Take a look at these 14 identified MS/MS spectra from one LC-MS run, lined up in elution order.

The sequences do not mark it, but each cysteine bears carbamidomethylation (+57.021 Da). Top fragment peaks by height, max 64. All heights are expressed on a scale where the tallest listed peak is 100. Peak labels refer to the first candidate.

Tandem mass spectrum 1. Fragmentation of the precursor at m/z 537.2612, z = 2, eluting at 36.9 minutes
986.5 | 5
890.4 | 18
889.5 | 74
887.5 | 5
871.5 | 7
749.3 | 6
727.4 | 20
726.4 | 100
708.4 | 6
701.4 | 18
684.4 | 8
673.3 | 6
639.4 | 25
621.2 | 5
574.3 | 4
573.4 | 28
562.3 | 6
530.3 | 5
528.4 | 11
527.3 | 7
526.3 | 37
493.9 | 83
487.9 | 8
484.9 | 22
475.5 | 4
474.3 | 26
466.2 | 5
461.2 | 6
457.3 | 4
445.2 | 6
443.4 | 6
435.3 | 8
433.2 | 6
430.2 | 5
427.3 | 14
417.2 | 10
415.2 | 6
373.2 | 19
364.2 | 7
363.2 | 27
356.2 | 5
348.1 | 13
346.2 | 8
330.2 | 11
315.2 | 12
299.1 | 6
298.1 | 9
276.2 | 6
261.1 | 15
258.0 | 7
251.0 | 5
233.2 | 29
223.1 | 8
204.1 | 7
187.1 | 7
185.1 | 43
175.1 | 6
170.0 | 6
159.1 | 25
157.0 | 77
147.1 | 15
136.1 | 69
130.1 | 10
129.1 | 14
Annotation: y1-H2O+ = 129.1, imm(Y) = 136.1, y1+ = 147.1, a2+ = 157.0, b2+ = 185.1, y2+ = 276.2, b3-H2O+ = 330.2, y3-NH3+ = 346.2, b3+ = 348.1, y3+ = 363.2, y3+ isotope = 364.2, b4-H2O+ = 417.2, b4+ = 435.3, y7++ = 445.2, y8-H2O++ = 484.9, y8++ = 493.9, y4+ = 526.3, y4+ isotope = 527.3, precursor-H2O++ = 528.4, b5-H2O+ = 530.3, y5-H2O+ = 621.2, y5+ = 639.4, y6-H2O+ = 708.4, y6+ = 726.4, y6+ isotope = 727.4, y7-H2O+ = 871.5, y7+ = 889.5, y7+ isotope = 890.4, y8+ = 986.5
Top hit: SPYSLYSEK
Confidence: 99%
Modifications: none; Neutral mass: 1072.508 Da; Order not shown by the fragments: none

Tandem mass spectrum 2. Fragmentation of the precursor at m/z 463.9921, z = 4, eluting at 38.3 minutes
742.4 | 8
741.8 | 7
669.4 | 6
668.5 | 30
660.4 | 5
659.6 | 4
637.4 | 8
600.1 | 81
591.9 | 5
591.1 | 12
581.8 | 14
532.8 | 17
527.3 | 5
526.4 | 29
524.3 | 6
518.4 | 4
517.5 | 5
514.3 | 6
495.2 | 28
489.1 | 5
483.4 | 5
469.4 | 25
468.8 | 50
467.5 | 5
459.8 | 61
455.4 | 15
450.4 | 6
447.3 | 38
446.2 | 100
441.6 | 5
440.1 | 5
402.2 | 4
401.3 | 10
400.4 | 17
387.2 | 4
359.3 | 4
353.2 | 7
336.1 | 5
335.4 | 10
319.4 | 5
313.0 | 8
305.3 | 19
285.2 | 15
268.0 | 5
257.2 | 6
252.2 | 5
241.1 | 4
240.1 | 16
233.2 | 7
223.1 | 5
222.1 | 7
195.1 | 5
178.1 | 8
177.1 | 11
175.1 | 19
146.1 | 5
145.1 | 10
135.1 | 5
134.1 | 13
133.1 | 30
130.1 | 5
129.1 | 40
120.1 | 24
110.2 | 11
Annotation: imm(H) = 110.2, imm(F) = 120.1, y1+ = 175.1, b2-H2O+ = 240.1, b3-H2O+ = 353.2, y6++ or y9+++ = 400.4, y10+++ = 446.2, y7++ = 468.8, y11+++ = 495.2, y4+ = 514.3, y8++ = 526.4, y12+++ = 532.8, y9++ = 600.1, b5-H2O+ = 637.4, y10++ = 668.5
Top hit: EKIFHFDHERIPER
Confidence: 99%
Modifications: none; Neutral mass: 1851.939 Da; Order not shown by the fragments: E1-K2, H8-R10, I11-E13

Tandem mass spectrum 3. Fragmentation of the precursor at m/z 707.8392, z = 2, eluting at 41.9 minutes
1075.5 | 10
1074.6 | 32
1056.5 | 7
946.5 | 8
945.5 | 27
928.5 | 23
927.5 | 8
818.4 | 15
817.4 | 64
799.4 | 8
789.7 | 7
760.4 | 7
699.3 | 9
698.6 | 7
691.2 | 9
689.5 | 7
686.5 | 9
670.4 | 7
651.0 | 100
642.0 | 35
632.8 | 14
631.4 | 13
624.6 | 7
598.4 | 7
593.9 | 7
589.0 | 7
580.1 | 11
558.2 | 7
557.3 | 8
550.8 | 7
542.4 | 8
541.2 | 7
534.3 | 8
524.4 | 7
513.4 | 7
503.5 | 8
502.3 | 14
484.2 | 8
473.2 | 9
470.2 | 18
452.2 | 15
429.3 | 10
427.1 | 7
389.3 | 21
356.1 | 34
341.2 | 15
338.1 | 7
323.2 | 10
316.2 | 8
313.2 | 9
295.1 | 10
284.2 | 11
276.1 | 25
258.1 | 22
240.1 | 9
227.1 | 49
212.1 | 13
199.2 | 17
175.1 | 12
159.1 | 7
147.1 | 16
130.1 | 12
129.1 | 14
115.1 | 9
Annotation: b2+ = 115.1, y1-H2O+ = 129.1, y1+ = 147.1, b3+ = 212.1, y2-H2O+ = 258.1, y2+ = 276.1, a4+ = 313.2, b4-H2O+ = 323.2, b4+ = 341.2, y3+ = 389.3, b5-H2O+ = 452.2, b5+ = 470.2, y8++ = 473.2, y4+ = 502.3, b6+ = 598.4, y5+ = 631.4, y11-H2O++ = 642.0, y11++ = 651.0, y12-H2O++ = 670.4, y6+ = 760.4, y7+ = 817.4, y7+ isotope = 818.4, y8-NH3+ = 928.5, y8+ = 945.5, y8+ isotope = 946.5, y9-H2O+ = 1056.5, y9+ = 1074.6, y9+ isotope = 1075.5
Top hit: GGPEEQGEELIEK
Confidence: 99%
Modifications: none; Neutral mass: 1413.664 Da; Order not shown by the fragments: none

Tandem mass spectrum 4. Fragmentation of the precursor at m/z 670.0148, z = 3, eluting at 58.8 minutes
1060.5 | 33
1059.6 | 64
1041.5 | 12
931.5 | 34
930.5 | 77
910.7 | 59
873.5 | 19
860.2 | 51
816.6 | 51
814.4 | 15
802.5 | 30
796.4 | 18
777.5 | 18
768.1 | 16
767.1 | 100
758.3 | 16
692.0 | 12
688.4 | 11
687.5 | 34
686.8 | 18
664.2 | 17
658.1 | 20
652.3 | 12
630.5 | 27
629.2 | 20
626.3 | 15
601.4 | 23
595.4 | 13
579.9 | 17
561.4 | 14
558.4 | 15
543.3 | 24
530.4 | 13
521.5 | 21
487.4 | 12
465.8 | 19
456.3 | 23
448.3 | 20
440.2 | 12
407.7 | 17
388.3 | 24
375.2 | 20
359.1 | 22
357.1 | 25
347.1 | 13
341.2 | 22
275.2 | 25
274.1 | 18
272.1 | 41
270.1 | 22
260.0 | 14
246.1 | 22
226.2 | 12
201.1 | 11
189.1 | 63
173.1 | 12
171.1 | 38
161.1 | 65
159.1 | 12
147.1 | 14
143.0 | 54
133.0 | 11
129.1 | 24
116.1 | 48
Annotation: y1-H2O+ = 129.1, y1+ = 147.1, a2+ = 161.1, b2-H2O+ = 171.1, b2+ = 189.1, b3-H2O+ = 272.1, y2+ = 275.2, b4-H2O+ = 359.1, y3+ = 388.3, y9++ = 465.8, y4+ = 487.4, y10++ = 530.4, y5+ = 558.4, y11++ = 579.9, y12++ = 630.5, b13-H2O++ = 652.3, precursor-H2O+++ = 664.2, y13++ = 686.8, y6+ = 687.5, y6+ isotope = 688.4, y14++ = 767.1, y7+ = 802.5, y15++ = 816.6, y16++ = 860.2, y8+ = 873.5, y17++ = 910.7, y9+ = 930.5, y10-H2O+ = 1041.5, y10+ = 1059.6, y10+ isotope = 1060.5
Top hit: STTSVCLTVEGADEAVIKK
Confidence: 99%
Modifications: only the fixed ones; Neutral mass: 2007.023 Da; Order not shown by the fragments: S1-T2

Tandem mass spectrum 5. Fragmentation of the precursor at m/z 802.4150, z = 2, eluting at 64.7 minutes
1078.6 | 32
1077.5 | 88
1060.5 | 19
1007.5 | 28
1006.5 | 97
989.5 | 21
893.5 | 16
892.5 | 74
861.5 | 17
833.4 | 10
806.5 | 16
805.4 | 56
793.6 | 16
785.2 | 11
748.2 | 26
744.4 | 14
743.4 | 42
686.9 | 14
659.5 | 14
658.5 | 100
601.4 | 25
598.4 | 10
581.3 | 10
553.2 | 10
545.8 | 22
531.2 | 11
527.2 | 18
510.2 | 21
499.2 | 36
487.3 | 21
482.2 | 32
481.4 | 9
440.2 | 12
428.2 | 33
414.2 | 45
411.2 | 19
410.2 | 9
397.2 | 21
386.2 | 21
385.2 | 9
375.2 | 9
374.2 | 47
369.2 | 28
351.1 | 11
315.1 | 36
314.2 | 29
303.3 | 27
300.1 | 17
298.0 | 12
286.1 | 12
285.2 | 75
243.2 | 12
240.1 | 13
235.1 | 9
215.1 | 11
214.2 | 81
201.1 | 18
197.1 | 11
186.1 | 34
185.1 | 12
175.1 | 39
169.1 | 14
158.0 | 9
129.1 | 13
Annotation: y1+ = 175.1, a2+ = 186.1, b2-NH3+ = 197.1, b2+ = 214.2, b3+ = 285.2, y2+ = 303.3, y3+ = 374.2, y3+ isotope = 375.2, a4+ = 386.2, b4-NH3+ = 397.2, b4+ = 414.2, y4+ = 487.3, b5-NH3+ = 510.2, b5+ = 527.2, b6-NH3+ = 581.3, b6+ = 598.4, y5+ = 601.4, y6+ = 658.5, y6+ isotope = 659.5, precursor-H2O++ = 793.6, y7+ = 805.4, y7+ isotope = 806.5, y8+ = 892.5, y8+ isotope = 893.5, y9-NH3+ = 989.5, y9+ = 1006.5, y9+ isotope = 1007.5, y10-NH3+ = 1060.5, y10+ = 1077.5, y10+ isotope = 1078.6
Top hit: VNAELANSFGNLAQR
Confidence: 99%
Modifications: none; Neutral mass: 1602.815 Da; Order not shown by the fragments: V1-N2

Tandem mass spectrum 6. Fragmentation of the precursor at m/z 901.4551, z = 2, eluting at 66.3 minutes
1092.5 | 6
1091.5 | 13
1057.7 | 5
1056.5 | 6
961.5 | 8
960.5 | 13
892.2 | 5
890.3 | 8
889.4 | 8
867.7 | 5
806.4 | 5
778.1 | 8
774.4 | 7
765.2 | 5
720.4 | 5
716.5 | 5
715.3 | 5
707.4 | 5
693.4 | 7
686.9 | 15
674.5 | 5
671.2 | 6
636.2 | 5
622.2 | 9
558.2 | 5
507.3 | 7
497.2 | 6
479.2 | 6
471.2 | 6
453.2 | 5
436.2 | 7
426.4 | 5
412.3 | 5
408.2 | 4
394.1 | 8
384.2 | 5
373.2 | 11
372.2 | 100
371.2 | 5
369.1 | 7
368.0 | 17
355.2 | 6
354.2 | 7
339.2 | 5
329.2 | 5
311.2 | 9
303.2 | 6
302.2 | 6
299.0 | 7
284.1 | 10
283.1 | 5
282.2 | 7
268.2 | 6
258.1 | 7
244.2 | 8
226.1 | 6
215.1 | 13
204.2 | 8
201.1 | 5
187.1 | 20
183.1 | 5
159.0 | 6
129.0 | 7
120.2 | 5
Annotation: a2+ or y2-NH3+ = 187.1, y2+ = 204.2, b2+ = 215.1, y3-NH3+ = 258.1, b3-H2O+ = 284.1, b3+ = 302.2, y4-H2O+ = 354.2, y4+ = 372.2, b4+ = 373.2, b5-H2O+ = 412.3, y5-H2O+ = 453.2, y5+ = 471.2, y6+ = 558.2, b7-H2O+ = 622.2, y14++ = 686.9, b8-H2O+ = 693.4, y8+ = 774.4, y9+ = 889.4, y10+ = 960.5, y10+ isotope = 961.5, y11+ = 1091.5, y11+ isotope = 1092.5
Top hit: TLSAGPLAMADTDSVPAGK
Confidence: 99%
Modifications: none; Neutral mass: 1800.896 Da; Order not shown by the fragments: T1-L2, P6-A8, T12-D13, P16-A17, G18-K19

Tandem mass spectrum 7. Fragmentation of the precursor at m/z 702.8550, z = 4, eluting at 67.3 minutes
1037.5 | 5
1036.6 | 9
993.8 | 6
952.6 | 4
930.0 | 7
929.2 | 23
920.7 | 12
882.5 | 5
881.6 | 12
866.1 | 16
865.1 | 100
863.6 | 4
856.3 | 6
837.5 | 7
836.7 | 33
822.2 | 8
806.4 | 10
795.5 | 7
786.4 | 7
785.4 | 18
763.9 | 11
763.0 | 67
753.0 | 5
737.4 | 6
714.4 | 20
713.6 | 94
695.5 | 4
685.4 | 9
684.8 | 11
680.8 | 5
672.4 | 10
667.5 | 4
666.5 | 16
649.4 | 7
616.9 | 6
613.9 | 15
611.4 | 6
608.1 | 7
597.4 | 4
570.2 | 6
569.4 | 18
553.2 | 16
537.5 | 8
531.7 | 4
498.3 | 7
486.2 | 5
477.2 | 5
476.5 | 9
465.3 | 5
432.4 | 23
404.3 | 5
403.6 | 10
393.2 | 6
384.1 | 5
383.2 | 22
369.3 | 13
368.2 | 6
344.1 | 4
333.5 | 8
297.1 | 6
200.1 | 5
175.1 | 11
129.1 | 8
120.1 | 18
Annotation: imm(F) = 120.1, y1+ = 175.1, b4+ = 297.1, b5+ = 368.2, b9++ = 369.3, y3+ = 383.2, y3+ isotope = 384.1, y4+ = 498.3, b7+ = 553.2, b14++ = 569.4, y5+ = 597.4, y10++ = 611.4, b8-NH3+ = 649.4, b8+ = 666.5, b8+ isotope = 667.5, y11++ = 684.8, y12++ = 713.6, b9+ = 737.4, y13++ = 763.0, b10-H2O+ = 806.4, y14++ = 836.7, y15++ = 865.1, b11+ = 881.6, b11+ isotope = 882.5, y16++ = 929.2, b12+ = 952.6, y19++ = 1036.6
Top hit: APGAAANLASGAQGFVGFRPENQVDAHR
Confidence: 98%
Modifications: none; Neutral mass: 2807.391 Da; Order not shown by the fragments: A1-A4, A6-N7, S10-G11, R19-Q23, A26-H27

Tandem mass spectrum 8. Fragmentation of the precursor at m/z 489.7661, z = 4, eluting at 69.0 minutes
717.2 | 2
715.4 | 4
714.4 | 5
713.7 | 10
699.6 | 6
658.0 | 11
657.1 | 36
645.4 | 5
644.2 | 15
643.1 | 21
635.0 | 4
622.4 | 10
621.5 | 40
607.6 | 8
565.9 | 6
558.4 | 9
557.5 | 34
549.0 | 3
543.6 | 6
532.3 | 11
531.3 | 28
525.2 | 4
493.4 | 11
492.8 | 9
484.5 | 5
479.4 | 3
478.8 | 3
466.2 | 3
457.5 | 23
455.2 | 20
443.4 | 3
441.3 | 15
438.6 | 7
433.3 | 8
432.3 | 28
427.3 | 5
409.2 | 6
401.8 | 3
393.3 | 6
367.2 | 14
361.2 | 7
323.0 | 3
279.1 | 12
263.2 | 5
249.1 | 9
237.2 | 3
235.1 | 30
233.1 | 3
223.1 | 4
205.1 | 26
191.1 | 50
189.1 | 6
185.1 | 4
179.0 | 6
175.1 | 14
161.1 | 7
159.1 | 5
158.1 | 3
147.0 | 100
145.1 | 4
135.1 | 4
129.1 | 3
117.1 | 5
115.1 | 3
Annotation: y1+ = 175.1, y3+ = 361.2, y4+ = 432.3, y4+ isotope = 433.3, b7++ = 457.5, b8++ = 492.8, b4+ = 525.2, y5+ = 531.3, y5+ isotope = 532.3, b9++ = 557.5, b10++ = 621.5, b11++ = 657.1, b12++ = 713.7
Top hit: RRPDLFQAEQALVAADR
Confidence: 99%
Modifications: none; Neutral mass: 1955.035 Da; Order not shown by the fragments: R1-D4, L5-Q7, A15-D16

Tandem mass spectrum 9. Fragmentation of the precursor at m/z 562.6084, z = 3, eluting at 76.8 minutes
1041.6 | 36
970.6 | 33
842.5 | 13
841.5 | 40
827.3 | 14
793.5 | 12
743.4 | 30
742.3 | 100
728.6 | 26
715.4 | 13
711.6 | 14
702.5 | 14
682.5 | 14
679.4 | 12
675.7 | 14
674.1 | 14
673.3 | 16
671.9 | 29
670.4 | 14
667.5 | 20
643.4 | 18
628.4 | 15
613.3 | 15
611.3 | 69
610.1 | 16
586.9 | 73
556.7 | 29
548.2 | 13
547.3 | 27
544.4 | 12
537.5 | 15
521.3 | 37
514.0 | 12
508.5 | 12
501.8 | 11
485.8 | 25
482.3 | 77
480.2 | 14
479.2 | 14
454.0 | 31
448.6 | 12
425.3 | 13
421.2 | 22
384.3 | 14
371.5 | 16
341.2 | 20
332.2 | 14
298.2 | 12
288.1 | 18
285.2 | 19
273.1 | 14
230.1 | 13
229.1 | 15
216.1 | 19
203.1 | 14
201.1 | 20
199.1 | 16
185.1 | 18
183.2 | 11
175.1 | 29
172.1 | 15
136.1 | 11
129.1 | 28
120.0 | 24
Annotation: b2+ = 129.1, y1+ = 175.1, y2+ = 288.1, y7++ = 421.2, y3+ = 425.3, y12+++ = 448.6, y4+ = 482.3, y8++ = 485.8, y9++ = 521.3, precursor-H2O+++ = 556.7, y10++ = 586.9, y5+ = 611.3, y11++ = 643.4, y12++ = 671.9, y6+ = 742.3, y6+ isotope = 743.4, y7+ = 841.5, y7+ isotope = 842.5, y8+ = 970.6, y9+ = 1041.6
Top hit: GATNGLMAEVMEGHLR
Confidence: 99%
Modifications: none; Neutral mass: 1684.803 Da; Order not shown by the fragments: G1-A2, T3-N4

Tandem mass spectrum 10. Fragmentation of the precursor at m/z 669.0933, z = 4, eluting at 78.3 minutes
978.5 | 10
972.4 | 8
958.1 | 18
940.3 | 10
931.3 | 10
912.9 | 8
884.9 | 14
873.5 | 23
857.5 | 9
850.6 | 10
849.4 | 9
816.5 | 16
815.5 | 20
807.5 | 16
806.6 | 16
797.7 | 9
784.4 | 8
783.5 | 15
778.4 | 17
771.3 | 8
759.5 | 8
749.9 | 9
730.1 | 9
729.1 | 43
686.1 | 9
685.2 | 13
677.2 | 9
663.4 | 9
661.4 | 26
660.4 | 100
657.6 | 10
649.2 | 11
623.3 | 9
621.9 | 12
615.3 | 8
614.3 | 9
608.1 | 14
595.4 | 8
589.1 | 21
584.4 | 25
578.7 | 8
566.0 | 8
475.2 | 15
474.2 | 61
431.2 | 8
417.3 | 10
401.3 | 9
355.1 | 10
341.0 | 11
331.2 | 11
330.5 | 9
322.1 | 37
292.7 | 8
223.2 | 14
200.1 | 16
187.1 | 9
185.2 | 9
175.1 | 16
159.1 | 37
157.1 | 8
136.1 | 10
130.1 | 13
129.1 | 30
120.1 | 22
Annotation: imm(Y) = 136.1, imm(W) = 159.1, y1+ = 175.1, b2+ = 200.1, b3+ = 331.2, y3+ = 417.3, y4+ = 474.2, y4+ isotope = 475.2, b11++ = 621.9, y5+ = 660.4, y5+ isotope = 661.4, b13++ = 729.1, y6+ = 759.5, b14++ = 778.4, b16++ or y16-H2O++ = 857.5, y8+ = 873.5, b19++ = 958.1
Top hit: AKMLAEQGIHYVDVGTSGGVWGLER
Confidence: 99%
Modifications: none; Neutral mass: 2672.344 Da; Order not shown by the fragments: A1-K2, L4-Y11, V12-D13, G15-S17, L23-E24

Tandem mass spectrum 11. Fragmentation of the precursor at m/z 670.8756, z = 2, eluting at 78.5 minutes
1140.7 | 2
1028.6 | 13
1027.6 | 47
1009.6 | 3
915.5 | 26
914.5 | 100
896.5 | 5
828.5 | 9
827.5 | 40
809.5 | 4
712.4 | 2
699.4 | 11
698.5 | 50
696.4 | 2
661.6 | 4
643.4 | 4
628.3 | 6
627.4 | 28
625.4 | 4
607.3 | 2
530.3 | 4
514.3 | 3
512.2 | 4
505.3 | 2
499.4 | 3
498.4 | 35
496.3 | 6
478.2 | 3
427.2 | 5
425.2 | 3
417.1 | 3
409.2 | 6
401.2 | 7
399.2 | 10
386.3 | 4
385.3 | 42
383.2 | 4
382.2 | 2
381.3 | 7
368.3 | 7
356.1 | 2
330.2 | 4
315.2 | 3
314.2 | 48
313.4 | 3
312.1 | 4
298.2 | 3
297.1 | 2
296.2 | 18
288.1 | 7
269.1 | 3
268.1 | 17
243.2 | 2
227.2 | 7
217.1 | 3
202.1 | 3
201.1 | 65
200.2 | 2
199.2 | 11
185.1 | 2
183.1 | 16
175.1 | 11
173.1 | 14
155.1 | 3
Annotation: a2+ = 173.1, y1+ = 175.1, b2-H2O+ = 183.1, b2+ = 201.1, y2+ = 288.1, b3-H2O+ = 296.2, b3+ = 314.2, y3-NH3+ = 368.3, y3+ = 385.3, y3+ isotope = 386.3, a4+ = 399.2, b4-H2O+ = 409.2, b4+ = 427.2, b5-H2O+ = 496.3, y4+ = 498.4, y4+ isotope = 499.4, b5+ = 514.3, b6-H2O+ = 625.4, y5+ = 627.4, y5+ isotope = 628.3, b6+ = 643.4, b7-H2O+ = 696.4, y6+ = 698.5, y6+ isotope = 699.4, y7-H2O+ = 809.5, y7+ = 827.5, y7+ isotope = 828.5, y8-H2O+ = 896.5, y8+ = 914.5, y8+ isotope = 915.5, y9-H2O+ = 1009.6, y9+ = 1027.6, y9+ isotope = 1028.6, y10+ = 1140.7
Top hit: EAILSEAELPLR
Confidence: 99%
Modifications: none; Neutral mass: 1339.737 Da; Order not shown by the fragments: E1-A2

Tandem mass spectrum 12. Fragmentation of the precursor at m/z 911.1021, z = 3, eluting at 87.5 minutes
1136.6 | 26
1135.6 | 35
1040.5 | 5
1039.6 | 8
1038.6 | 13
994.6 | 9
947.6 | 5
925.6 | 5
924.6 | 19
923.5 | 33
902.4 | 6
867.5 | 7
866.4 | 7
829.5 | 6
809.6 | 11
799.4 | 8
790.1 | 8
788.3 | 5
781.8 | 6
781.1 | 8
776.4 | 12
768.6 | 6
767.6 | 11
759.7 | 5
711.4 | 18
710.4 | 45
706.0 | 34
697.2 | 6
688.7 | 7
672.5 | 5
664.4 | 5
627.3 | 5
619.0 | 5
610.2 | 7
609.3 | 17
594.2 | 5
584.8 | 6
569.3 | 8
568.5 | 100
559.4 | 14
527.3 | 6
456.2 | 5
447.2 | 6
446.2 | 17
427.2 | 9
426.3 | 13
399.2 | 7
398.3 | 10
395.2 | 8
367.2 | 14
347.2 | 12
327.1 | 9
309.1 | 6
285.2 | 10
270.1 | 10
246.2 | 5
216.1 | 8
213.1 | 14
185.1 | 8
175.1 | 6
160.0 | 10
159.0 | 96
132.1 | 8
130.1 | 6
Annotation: imm(W) = 159.0, y1+ = 175.1, y2+ = 246.2, y3+ = 347.2, a4+ = 367.2, b4+ = 395.2, y4+ = 446.2, y4+ isotope = 447.2, y11++ = 568.5, y5+ = 609.3, y5+ isotope = 610.2, b14++ = 706.0, y6+ or b7+ = 710.4, y7+ = 809.6, b8-H2O+ = 829.5, y8+ = 866.4, y9+ = 923.5, y9+ isotope = 924.6, b9+ = 994.6, y10+ = 1038.6, y10+ isotope = 1039.6, y11+ = 1135.6, y11+ isotope = 1136.6
Top hit: [-17.0265]-QIGLNNSHFGTSNGWPDGGVTYVTAR
Confidence: 99%
Modifications: cyclisation to pyroglutamate on the N-terminus; Neutral mass: 2730.284 Da; Order not shown by the fragments: Q1-L4, N5-F9, G10-G14, V20-T21

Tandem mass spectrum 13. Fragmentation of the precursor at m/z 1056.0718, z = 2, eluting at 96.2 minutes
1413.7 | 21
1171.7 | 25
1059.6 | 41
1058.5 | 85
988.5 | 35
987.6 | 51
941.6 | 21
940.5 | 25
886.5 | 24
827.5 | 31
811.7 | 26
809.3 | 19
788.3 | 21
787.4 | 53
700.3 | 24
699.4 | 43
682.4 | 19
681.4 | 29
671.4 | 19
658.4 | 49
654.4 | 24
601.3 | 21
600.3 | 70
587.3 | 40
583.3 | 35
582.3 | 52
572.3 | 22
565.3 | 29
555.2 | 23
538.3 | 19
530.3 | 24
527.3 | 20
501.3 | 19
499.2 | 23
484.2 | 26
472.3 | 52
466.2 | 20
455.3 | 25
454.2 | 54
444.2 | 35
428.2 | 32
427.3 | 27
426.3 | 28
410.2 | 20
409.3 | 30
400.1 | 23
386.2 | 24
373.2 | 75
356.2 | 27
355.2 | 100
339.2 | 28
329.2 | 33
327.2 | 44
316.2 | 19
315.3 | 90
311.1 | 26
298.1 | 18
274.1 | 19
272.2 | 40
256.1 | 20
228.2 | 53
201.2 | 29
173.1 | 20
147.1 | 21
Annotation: y1+ = 147.1, y2-NH3+ = 201.2, b3+ = 272.2, y3-NH3+ = 298.1, y3+ = 315.3, b4-H2O+ = 355.2, b4-H2O+ isotope = 356.2, b4+ = 373.2, y4+ = 386.2, b5-H2O+ = 454.2, b5+ = 472.3, y6+ = 530.3, a6+ = 572.3, b6-H2O+ = 582.3, y7+ = 587.3, b6+ = 600.3, b6+ isotope = 601.3, y8+ = 658.4, a7+ = 671.4, b7-H2O+ = 681.4, b7+ = 699.4, b7+ isotope = 700.3, y9+ = 787.4, y9+ isotope = 788.3, b9+ = 827.5, y10+ = 886.5, b10+ = 940.5, y11+ = 987.6, y11+ isotope = 988.5, y12+ = 1058.5, y12+ isotope = 1059.6, y13+ = 1171.7
Top hit: VGDTVQVGALLATVEAGGSAPAK
Confidence: 99%
Modifications: none; Neutral mass: 2110.129 Da; Order not shown by the fragments: V1-D3, G8-A9, G18-S19, P21-A22

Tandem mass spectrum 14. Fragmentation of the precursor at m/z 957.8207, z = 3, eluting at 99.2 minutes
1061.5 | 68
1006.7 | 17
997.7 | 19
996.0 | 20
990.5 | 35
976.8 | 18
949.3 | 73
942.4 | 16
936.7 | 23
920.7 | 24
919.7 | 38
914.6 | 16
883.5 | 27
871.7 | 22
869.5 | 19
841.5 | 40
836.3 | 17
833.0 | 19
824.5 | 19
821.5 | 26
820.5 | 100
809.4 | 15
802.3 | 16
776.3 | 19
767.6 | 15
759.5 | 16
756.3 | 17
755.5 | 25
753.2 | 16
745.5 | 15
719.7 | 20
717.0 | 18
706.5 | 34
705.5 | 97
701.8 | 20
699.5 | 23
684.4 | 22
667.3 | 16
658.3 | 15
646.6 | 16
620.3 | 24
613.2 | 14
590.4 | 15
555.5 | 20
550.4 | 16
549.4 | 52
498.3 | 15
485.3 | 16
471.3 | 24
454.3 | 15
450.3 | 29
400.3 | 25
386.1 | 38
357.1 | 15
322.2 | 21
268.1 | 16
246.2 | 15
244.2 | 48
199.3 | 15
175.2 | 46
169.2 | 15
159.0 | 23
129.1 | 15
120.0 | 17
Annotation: imm(F) = 120.0, y1+ = 175.2, y2+ = 322.2, b3+ = 386.1, y3+ = 450.3, a4+ = 471.3, y4+ = 549.4, y4+ isotope = 550.4, b7+ or b13++ = 684.4, y6+ = 705.5, y6+ isotope = 706.5, y14++ = 753.2, b8+ = 755.5, y7+ = 820.5, y7+ isotope = 821.5, b16++ = 841.5, b9+ = 883.5, y8+ = 919.7, y8+ isotope = 920.7, y9+ = 990.5, y10+ = 1061.5
Top hit: TFHIGGAAQLNEQSNLEAAVDGVVQFR
Confidence: 99%
Modifications: none; Neutral mass: 2870.440 Da; Order not shown by the fragments: T1-H3, I4-A8, L10-Q13, S14-L16, G22-V23

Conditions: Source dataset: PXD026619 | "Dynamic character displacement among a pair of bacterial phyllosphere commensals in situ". Species in the dataset: Rhizobium sp. Leaf68 and Sphingomonas sp. Leaf257. Peptides were produced with trypsin as the protease. Tandem mass spectra were obtained on Orbitrap Fusion by means of HCD fragmentation. Low-resolution MS/MS; allow 0.5 m/z on fragment masses.